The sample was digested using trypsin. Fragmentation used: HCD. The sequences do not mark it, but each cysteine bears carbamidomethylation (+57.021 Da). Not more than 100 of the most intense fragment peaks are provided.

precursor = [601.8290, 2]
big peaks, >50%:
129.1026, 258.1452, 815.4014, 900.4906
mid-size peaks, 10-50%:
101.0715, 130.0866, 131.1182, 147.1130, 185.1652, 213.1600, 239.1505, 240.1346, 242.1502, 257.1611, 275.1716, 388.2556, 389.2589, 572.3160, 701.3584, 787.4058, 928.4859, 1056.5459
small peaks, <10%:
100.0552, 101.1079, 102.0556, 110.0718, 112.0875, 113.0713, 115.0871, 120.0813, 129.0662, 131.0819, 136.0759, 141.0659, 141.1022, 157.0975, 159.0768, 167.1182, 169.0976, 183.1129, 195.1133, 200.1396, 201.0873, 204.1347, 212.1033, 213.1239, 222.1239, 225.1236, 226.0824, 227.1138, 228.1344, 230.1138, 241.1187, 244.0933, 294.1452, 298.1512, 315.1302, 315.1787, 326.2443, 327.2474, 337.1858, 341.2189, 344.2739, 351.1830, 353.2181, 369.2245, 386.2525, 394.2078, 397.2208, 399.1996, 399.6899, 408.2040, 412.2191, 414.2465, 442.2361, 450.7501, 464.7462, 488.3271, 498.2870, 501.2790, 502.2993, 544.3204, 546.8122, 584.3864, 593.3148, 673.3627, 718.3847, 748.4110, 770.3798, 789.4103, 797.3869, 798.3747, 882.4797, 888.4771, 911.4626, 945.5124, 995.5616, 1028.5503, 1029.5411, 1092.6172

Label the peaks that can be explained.
y1: 147.1130
y2: 275.1716
y3: 388.2556
y4: 502.2993
y7: 789.4103
y8: 888.4771
b2: 159.0768
b3: 315.1787
b4: 414.2465
b5: 501.2790
b6: 572.3160
b7: 701.3584
b7^2: 351.1830
b8: 815.4014
b8^2: 408.2040
b9: 928.4859
b9^2: 464.7462
b10: 1056.5459
y1-H2O: 129.1026
y1-NH3: 130.0866
y2-H2O: 257.1611
y2-NH3: 258.1452
b2-H2O: 141.0659
b3-NH3: 298.1512
b4-NH3: 397.2208
b8-H2O: 797.3869
b8-NH3: 798.3747
b8-H2O^2: 399.1996
b8-NH3^2: 399.6899
b9-NH3: 911.4626
a2: 131.0819
a4: 386.2525
a6: 544.3204
a7: 673.3627
a8: 787.4058
a9: 900.4906
a10: 1028.5503
parent-NH3^2: 593.3148
int(NL-CO): 200.1396
int(AE): 201.0873
int(EN-H2O): 226.0824
int(NL): 228.1344
int(LQ): 242.1502
int(EN): 244.0933
int(AEN): 315.1302
Q immonium: 101.0715
K immonium: 101.1079
E immonium: 102.0556
R-NH3 immonium: 112.0875

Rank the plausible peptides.
- ASRVSAENLQK, probability 99%

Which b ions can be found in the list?
b2, b3, b4, b5, b6, b7, b8, b9 and b10.

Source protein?
Protein diaphanous homolog 1 (Diaph1, O08808), residues 1030 to 1040.

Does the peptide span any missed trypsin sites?
Missed sites: 1, after R3.

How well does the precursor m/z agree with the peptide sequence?
The calculated m/z is 601.8280, so the error is +1.6 ppm.